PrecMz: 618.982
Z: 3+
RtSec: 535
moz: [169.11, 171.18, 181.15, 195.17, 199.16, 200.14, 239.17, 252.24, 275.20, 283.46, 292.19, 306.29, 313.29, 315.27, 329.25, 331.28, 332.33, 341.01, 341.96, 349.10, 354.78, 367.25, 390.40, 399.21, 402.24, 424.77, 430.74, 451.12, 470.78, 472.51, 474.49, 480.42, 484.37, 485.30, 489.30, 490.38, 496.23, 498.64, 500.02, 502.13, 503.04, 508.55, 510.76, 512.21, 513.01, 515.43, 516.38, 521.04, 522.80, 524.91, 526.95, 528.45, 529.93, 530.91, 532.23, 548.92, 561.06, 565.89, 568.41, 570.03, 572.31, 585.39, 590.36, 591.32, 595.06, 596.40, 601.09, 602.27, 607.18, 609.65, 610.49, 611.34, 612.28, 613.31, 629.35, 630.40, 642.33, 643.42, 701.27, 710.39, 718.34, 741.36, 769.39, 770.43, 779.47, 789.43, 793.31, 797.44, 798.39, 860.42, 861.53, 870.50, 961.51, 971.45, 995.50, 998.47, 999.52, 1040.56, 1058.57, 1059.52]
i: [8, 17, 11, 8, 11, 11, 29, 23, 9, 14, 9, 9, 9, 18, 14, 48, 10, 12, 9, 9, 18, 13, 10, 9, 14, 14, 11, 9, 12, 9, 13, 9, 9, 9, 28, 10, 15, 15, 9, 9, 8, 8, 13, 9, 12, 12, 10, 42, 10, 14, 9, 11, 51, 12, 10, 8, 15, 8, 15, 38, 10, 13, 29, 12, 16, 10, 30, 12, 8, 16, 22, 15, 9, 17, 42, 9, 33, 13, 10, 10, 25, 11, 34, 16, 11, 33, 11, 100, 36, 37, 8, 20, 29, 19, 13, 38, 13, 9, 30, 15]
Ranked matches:
1) ERNQTPAPTAAQTSAPSK | secure, 99%
Modified residues: none
Calculated mass: 1853.9232 Da
Explained intensity: 38%
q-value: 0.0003
Source protein: Disco-interacting protein 2 homolog B (Dip2b, Q3UH60)
Protein positions: 66-83
Organism: Mus musculus
Measured neutral mass: 1853.924 Da
Interpreted peaks:
  315.27 b5++
  331.28 y3+
  399.21 b7++
  402.24 y4+
  430.74 y9++
  489.30 y5+
  490.38 y5+ 13C
  529.93 y11++
  572.31 y6-H2O+
  590.36 y6+
  591.32 y6+ 13C
  629.35 b5+
  630.40 b5+ 13C
  718.34 y7+ or b14-H2O++
  769.39 a7+
  789.43 y8+
  797.44 b7+
  798.39 b7+ 13C
  860.42 y9+
  861.53 y9+ 13C
  961.51 y10+
  995.50 b9+
  1058.57 y11+
  1059.52 y11+ 13C

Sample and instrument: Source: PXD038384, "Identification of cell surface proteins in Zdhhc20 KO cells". The sample was prepared from Mus musculus. Proteolytic enzyme: trypsin. Instrument and fragmentation method: Orbitrap Fusion Lumos, HCD. Expect fragment mass errors of up to 0.5 m/z.